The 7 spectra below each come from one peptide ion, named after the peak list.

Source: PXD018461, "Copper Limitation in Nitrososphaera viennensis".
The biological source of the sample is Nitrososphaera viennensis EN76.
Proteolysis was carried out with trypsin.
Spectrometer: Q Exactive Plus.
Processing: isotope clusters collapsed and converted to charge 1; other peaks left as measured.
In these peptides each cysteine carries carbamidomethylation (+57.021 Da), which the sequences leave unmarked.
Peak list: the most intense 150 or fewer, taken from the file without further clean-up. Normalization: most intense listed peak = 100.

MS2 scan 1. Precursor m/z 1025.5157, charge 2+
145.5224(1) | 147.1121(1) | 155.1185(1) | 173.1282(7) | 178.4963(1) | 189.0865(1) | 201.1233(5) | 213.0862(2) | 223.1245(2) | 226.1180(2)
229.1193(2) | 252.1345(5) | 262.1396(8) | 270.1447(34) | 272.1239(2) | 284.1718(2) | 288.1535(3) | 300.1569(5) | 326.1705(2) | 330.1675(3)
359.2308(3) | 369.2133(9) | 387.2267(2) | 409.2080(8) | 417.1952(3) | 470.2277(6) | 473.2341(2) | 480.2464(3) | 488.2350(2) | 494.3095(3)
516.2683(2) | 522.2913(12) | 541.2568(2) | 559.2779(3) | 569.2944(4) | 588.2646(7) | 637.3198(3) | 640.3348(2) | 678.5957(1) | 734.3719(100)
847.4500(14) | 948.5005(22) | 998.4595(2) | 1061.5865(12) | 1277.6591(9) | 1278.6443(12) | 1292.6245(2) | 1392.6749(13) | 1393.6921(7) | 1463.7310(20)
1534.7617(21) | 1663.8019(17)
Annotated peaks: 147.1121 y1, 173.1282 internal TV-CO, 189.0865 internal ST, 201.1233 internal TV, 213.0862 internal PD, 229.1193 internal VE, 262.1396 y2, 270.1447 b3-H2O, 272.1239 internal EAA, 288.1535 b3, 300.1569 internal VEA, 326.1705 internal LPD, 330.1675 internal TVE, 359.2308 a4, 369.2133 b4-H2O, 387.2267 b4, 409.2080 y3, 417.1952 internal STVE, 516.2683 b5, 522.2913 y4, 569.2944 b6-H2O, 588.2646 internal PDLFD, 637.3198 y5, 640.3348 b7-H2O, 734.3719 y6, 847.4500 y7, 948.5005 y8, 1061.5865 y9, 1277.6591 y11, 1392.6749 y12, 1463.7310 y13, 1534.7617 y14, 1663.8019 y15
Candidates, best first: {"VSTVEAADSELTLPDLFDK": "99%"}
Mass error: +0.7 ppm
Explained intensity: 86%
Cleavages seen: 15 of 18
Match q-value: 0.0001

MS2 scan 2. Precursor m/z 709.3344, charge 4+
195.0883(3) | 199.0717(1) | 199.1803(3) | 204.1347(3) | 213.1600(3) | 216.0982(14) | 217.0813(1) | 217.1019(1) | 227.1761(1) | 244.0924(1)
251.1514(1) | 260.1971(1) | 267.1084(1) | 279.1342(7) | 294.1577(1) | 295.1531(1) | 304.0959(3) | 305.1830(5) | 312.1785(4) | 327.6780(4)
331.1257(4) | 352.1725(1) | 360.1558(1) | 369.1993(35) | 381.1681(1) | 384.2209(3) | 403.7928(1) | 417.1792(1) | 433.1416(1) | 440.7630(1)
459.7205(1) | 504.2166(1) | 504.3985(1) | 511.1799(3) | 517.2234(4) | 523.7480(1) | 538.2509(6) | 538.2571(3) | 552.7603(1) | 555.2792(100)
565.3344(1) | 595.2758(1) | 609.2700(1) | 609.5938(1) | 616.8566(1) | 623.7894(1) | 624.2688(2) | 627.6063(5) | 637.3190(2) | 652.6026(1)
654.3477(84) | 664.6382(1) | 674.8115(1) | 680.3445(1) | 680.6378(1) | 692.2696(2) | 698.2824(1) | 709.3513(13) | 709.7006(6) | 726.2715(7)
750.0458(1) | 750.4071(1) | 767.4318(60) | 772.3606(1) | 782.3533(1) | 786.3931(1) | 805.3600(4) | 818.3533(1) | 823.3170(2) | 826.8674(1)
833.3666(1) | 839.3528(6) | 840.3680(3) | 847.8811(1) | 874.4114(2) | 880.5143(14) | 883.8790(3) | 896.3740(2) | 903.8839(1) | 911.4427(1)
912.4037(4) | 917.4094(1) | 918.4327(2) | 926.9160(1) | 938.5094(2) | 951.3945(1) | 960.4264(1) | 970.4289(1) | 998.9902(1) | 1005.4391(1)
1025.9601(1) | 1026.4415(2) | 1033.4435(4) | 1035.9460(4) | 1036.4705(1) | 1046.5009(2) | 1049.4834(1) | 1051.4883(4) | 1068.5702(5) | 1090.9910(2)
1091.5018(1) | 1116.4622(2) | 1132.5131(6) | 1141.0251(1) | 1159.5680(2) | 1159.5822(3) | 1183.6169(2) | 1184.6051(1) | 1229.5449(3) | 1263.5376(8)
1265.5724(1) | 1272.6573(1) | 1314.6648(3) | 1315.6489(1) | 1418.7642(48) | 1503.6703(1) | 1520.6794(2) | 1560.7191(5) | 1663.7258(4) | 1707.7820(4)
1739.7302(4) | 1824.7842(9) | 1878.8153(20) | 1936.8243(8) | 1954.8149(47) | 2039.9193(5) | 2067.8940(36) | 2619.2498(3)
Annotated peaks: 195.0883 internal GH, 199.0717 b2-NH3, 199.1803 internal II-CO, 213.1600 internal IV, 216.0982 b2, 217.1019 b2 M+1, 227.1761 internal II, 244.0924 internal QD, 251.1514 internal HI, 267.1084 internal EH, 294.1577 internal GHV, 295.1531 y2-NH3, 304.0959 internal MDG, 312.1785 y2, 327.6780 y5++, 331.1257 b3, 352.1725 y3-NH3, 369.1993 y3, 381.1681 internal WGH, 384.2209 y6++, 417.1792 internal DGMI, 433.1416 internal EMDG, 440.7630 y7++, 504.2166 internal KEMD, 511.1799 internal DEEH, 517.2234 b9++, 538.2509 y4-NH3, 555.2792 y4, 637.3190 y5-NH3, 654.3477 y5, 726.2715 b6, 750.4071 y6-NH3, 767.4318 y6, 786.3931 y13++, 839.3528 b7, 880.5143 y7, 883.8790 b15++, 896.3740 b8, 903.8839 b16-NH3++, 1005.4391 a9, 1033.4435 b9, 1068.5702 y9, 1090.9910 b19++, 1091.5018 b19++ M+1, 1132.5131 b10, 1183.6169 y10, 1263.5376 b11, 1314.6648 y11, 1503.6703 b13-NH3, 1520.6794 b13, 1936.8243 b17-H2O, 1954.8149 b17, 2067.8940 b18, 2619.2498 y22
Candidates, best first: {"SQDEEHIGHVMKEMDGMIIVWGHR": "99%"}
Mass error: -0.5 ppm
Explained intensity: 70%
Cleavages seen: 17 of 23
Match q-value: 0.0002

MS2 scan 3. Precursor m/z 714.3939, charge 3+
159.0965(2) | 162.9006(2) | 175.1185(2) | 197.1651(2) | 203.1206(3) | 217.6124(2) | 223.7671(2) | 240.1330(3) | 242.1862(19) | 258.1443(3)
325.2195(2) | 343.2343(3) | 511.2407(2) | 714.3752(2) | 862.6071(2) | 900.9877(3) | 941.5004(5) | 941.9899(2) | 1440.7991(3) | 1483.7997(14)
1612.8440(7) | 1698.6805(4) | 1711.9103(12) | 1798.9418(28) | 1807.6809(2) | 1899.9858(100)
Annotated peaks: 175.1185 y1, 242.1862 b2, 343.2343 b3, 941.5004 y17-H2O++, 941.9899 y17-NH3++, 1483.7997 y13, 1612.8440 y14, 1711.9103 y15, 1798.9418 y16, 1899.9858 y17
Candidates, best first: {"LKTSVEGNSPRSEIVQQIR": "90%"}
Mass error: -0.1 ppm
Explained intensity: 83%
Cleavages seen: 6 of 18
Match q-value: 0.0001

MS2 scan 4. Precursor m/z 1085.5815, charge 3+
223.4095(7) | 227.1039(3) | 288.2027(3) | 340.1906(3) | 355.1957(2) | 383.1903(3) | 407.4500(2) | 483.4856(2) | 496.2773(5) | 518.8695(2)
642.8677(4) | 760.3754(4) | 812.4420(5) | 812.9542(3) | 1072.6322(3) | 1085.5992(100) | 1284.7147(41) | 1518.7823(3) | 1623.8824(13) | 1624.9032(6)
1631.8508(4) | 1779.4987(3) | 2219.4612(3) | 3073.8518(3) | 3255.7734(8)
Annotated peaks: 227.1039 internal PE, 288.2027 y2, 355.1957 a4, 383.1903 b4, 496.2773 b5, 642.8677 y11++, 812.4420 y14++, 1072.6322 y9, 1284.7147 y11, 1518.7823 b14, 1623.8824 y14, 1631.8508 b15
Candidates, best first: {"IGPDIIQNNVSHTELPELPDSLKEIVDRI": "90%"}
Mass error: +1.0 ppm
Explained intensity: 38%
Cleavages seen: 7 of 28
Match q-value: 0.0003

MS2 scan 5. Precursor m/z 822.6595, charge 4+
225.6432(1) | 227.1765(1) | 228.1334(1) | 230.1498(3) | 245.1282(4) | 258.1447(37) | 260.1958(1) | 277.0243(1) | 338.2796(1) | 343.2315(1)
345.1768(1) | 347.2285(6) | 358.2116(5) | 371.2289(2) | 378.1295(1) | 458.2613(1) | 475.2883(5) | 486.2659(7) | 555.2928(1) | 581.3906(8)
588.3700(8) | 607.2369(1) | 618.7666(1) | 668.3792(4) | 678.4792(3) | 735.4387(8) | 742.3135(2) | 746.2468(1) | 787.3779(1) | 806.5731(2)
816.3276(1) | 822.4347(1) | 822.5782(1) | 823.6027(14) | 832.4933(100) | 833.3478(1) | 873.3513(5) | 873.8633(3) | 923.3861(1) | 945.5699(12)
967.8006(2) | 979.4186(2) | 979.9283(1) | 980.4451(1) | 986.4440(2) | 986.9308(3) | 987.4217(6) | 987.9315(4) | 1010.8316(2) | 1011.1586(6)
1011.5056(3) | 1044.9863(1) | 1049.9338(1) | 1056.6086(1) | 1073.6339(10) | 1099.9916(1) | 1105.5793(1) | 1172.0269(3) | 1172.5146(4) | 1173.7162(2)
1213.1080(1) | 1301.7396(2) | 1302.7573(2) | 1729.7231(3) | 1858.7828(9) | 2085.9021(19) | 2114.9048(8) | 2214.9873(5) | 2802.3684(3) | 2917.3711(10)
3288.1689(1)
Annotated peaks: 227.1765 internal II, 228.1334 internal VQ, 230.1498 a3, 245.1282 internal PF, 258.1447 b3, 260.1958 y2, 343.2315 a4, 347.2285 y3, 358.2116 internal LPF, 371.2289 b4, 378.1295 internal DFD, 458.2613 y4-NH3, 475.2883 y4, 588.3700 y5, 735.4387 y6, 832.4933 y7, 945.5699 y8, 1010.8316 y25+++, 1011.1586 y25+++ M+1, 1056.6086 y9-NH3, 1073.6339 y9, 1172.0269 b20++, 1301.7396 y11, 2214.9873 b19, 2802.3684 y23, 2917.3711 y24
Candidates, best first: {"SGIIDFDDFAHSRDHCLEVQLPFLQSIK": "90%"}
Mass error: +0.2 ppm
Explained intensity: 63%
Cleavages seen: 12 of 27
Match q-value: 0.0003

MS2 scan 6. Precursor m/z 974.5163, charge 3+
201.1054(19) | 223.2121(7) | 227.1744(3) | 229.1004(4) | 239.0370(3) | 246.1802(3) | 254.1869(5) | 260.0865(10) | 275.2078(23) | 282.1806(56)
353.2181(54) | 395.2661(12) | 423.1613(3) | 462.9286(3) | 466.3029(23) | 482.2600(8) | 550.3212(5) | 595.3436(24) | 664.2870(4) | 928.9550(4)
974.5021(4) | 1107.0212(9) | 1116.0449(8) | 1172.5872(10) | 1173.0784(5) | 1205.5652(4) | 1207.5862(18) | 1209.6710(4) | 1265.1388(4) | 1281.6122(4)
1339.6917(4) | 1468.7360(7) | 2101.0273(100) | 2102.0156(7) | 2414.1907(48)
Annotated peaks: 227.1744 b2, 275.2078 y2, 282.1806 internal LPA, 353.2181 internal PAIA, 395.2661 b4, 466.3029 internal PAIAL, 595.3436 internal PAIALE, 928.9550 y16++, 1107.0212 y19-NH3++, 1207.5862 y21++, 1339.6917 y11, 1468.7360 y12, 2101.0273 y18, 2102.0156 y18 M+1, 2414.1907 y21
Candidates, best first: {"LLPAIALEPFSSDVEMLTNKYQADKK": "90%"}
Mass error: +0.5 ppm
Explained intensity: 77%
Cleavages seen: 8 of 25
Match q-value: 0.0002

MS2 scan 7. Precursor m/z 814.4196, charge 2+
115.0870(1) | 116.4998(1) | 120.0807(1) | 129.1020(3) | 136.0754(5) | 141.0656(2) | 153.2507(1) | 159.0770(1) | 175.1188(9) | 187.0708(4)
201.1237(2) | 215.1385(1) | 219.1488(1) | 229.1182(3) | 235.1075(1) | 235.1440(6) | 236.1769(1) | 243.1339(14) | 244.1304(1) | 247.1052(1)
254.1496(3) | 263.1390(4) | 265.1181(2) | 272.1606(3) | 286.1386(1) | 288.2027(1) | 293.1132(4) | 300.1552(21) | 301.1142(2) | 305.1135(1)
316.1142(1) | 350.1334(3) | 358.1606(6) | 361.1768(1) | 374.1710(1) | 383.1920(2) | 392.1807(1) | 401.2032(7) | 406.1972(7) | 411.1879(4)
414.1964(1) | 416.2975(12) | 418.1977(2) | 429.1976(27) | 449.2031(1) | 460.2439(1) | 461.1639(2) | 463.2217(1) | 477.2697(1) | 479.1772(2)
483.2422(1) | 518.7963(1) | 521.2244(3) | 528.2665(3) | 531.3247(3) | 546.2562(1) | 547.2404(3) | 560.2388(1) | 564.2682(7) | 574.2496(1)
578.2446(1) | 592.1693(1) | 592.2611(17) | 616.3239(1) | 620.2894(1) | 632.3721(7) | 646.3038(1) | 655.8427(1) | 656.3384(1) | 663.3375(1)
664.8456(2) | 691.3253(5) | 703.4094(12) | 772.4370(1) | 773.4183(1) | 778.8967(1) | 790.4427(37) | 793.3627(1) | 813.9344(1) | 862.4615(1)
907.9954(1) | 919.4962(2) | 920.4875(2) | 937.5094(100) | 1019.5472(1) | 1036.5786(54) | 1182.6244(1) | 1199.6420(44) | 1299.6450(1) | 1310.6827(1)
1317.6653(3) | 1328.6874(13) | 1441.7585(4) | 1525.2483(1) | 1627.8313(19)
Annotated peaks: 120.0807 F immonium, 136.0754 Y immonium, 159.0770 a2, 175.1188 y1, 187.0708 b2, 201.1237 internal DL-CO, 215.1385 internal LE-CO, 229.1182 internal DL, 235.1075 internal FS, 235.1440 internal YV-CO, 243.1339 internal LE, 244.1304 internal DK, 263.1390 internal YV, 265.1181 internal EY-CO, 272.1606 a3, 288.2027 y2, 293.1132 internal EY, 300.1552 b3, 358.1606 internal DLE, 374.1710 internal EYV-H2O, 392.1807 internal EYV, 401.2032 a4, 406.1972 internal LEY, 411.1879 b4-H2O, 416.2975 y3, 429.1976 b4, 518.7963 y9++, 521.2244 internal DLEY, 531.3247 y4, 564.2682 a5, 574.2496 b5-H2O, 592.2611 b5, 632.3721 y5, 655.8427 y11-H2O++, 656.3384 y11-H2O++ M+1, 663.3375 a6, 664.8456 y11++, 691.3253 b6, 703.4094 y6, 772.4370 y7-H2O, 773.4183 y7-NH3, 778.8967 y13++, 790.4427 y7, 919.4962 y8-H2O, 920.4875 y8-NH3, 937.5094 y8, 1019.5472 y9-NH3, 1036.5786 y9, 1182.6244 y10-NH3, 1199.6420 y10, 1310.6827 y11-H2O, 1328.6874 y11, 1441.7585 y12, 1627.8313 p
Candidates, best first: {"ADLEYVFSATDKIR": "99%"}
Mass error: -0.4 ppm
Explained intensity: 91%
Cleavages seen: 13 of 13
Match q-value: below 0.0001